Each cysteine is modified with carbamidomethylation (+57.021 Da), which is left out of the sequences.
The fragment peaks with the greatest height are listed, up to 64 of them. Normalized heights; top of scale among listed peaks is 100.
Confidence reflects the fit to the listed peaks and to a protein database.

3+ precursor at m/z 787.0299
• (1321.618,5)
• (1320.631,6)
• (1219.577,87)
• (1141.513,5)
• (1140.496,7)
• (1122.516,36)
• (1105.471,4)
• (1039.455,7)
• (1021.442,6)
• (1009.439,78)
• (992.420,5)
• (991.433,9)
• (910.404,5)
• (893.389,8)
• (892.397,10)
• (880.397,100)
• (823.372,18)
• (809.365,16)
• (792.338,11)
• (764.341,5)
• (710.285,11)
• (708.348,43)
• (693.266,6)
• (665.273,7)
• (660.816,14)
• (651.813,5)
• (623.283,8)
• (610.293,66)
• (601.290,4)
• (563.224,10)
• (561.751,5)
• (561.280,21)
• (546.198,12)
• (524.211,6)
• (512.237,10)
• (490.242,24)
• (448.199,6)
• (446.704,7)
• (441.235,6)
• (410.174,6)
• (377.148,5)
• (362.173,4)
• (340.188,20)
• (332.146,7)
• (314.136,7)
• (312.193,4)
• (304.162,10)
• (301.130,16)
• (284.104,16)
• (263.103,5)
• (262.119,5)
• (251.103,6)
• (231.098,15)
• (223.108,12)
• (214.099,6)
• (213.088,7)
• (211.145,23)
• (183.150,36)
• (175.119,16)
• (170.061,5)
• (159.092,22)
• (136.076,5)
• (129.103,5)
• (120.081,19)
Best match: WNFDFVTETPLEGDFAWER (confidence 99%)
Molecular formula: C111H147N25O33; Error: +3.6 ppm; Matched intensity: 90%; From protein: Cyclin-dependent kinase inhibitor 1 (CDKN1A, P38936); Location: 49-67
Annotated peaks: 175.119 -> y1 | 304.162 -> y2 | 490.242 -> y3 | 561.280 -> y4 | 708.348 -> y5 | 823.372 -> y6 | 880.397 -> y7 | 1009.439 -> y8 | 1122.516 -> y9 | 1219.577 -> y10 | 610.293 -> y10^2+ | 1320.631 -> y11 | 660.816 -> y11^2+ | 301.130 -> b2 | 448.199 -> b3 | 563.224 -> b4 | 809.365 -> b6 | 910.404 -> b7 | 1039.455 -> b8 | 1140.496 -> b9 | 991.433 -> y8-H2O | 992.420 -> y8-NH3 | 601.290 -> y10-H2O^2+ | 651.813 -> y11-H2O^2+ | 284.104 -> b2-NH3 | 546.198 -> b4-NH3 | 693.266 -> b5-NH3 | 792.338 -> b6-NH3 | 892.397 -> b7-H2O | 893.389 -> b7-NH3 | 1021.442 -> b8-H2O | 183.150 -> internal PL-CO | 211.145 -> internal PL | 213.088 -> internal TE-H2O | 231.098 -> internal TE | 262.119 -> internal NF | 263.103 -> internal FD | 312.193 -> internal TPL | 314.136 -> internal TET-H2O | 332.146 -> internal TET | 340.188 -> internal PLE | 362.173 -> internal DFV | 377.148 -> internal NFD | 410.174 -> internal FDF | 441.235 -> internal ETPL | 512.237 -> internal PLEGD | 120.081 -> imm F | 159.092 -> imm W

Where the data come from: In terms of species, the sample is from Homo sapiens. Digested with trypsin. Peptides were fragmented with HCD.